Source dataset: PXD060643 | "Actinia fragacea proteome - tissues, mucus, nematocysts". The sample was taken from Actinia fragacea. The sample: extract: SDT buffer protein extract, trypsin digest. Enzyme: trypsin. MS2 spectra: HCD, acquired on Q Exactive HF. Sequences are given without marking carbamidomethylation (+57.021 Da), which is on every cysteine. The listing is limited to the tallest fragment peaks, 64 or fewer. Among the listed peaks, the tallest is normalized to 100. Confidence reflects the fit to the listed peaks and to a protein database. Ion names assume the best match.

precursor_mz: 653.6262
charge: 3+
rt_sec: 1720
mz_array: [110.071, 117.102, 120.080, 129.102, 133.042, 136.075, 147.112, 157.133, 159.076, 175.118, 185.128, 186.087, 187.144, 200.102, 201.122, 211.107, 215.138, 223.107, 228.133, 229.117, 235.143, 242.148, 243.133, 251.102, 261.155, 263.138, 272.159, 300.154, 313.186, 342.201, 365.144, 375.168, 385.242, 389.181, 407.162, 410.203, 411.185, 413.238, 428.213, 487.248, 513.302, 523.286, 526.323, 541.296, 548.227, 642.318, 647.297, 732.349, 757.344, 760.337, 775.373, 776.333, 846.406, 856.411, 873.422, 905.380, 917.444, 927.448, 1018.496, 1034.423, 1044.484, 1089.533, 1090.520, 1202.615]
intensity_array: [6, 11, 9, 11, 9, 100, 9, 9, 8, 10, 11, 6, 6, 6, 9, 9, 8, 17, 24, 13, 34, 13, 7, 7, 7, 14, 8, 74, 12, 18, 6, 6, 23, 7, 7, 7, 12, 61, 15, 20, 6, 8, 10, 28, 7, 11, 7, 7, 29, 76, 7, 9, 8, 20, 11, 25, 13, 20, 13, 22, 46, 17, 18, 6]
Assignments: 147.112: y1; 261.155: y2; 487.248: y4; 775.373: y6; 846.406: y7; 917.444: y8; 1018.496: y9; 1089.533: y10; 1202.615: y11; 732.349: y13++; 251.102: b2; 365.144: b3; 129.102: y1-H2O; 776.333: b14-H2O++; 223.107: a2; 375.168: CTL internal; 133.042: immonium C(cam); 136.075: immonium Y
Top candidate: YSNMCTLATAACKPENK
Assignment confidence: 0.99
Modified residues: only the fixed ones
Error: -6.5 ppm
Explained intensity: 25%
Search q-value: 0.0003
Protein match: Neurogenic locus notch homolog protein 1-like isoform X1 (LOC116305499, A0A6P8IW82)
Location: 2110-2126
Precursor neutral mass: 1957.857 Da
Specificity: one end was not made by the enzyme
Order not shown by the fragments: Y1-S2, C5-T6, C12-K13, P14-E15